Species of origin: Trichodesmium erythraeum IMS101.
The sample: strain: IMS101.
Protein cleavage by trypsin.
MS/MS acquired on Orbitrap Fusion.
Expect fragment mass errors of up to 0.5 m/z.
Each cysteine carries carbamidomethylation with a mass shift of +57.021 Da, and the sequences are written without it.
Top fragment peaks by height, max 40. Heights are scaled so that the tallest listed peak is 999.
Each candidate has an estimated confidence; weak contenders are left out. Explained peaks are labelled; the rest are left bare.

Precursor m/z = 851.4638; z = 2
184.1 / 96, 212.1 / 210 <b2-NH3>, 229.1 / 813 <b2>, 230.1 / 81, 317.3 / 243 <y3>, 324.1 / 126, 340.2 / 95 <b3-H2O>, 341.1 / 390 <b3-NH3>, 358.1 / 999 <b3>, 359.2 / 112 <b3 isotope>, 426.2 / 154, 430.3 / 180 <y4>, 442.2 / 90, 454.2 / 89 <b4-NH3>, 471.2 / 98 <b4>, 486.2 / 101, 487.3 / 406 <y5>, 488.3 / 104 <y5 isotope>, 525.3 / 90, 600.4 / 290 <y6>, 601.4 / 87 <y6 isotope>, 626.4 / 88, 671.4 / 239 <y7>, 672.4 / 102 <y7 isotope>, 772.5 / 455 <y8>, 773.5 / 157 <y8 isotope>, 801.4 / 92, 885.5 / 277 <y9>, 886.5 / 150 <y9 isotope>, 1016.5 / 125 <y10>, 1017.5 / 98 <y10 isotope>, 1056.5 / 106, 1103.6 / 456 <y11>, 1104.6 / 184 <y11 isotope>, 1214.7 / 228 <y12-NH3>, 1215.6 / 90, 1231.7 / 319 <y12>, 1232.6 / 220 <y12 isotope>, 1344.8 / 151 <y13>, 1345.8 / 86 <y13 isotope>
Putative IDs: {"NNEIQSMITALGLGIK": "99%"}
Modifications: none
Elemental formula: C73H128N20O24S
Matched intensity: 87%
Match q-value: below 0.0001
Protein match: DNA topoisomerase (ATP-hydrolyzing) (Tery_3961, Q10XN8)
Location: 717-732
Taxon: Trichodesmium erythraeum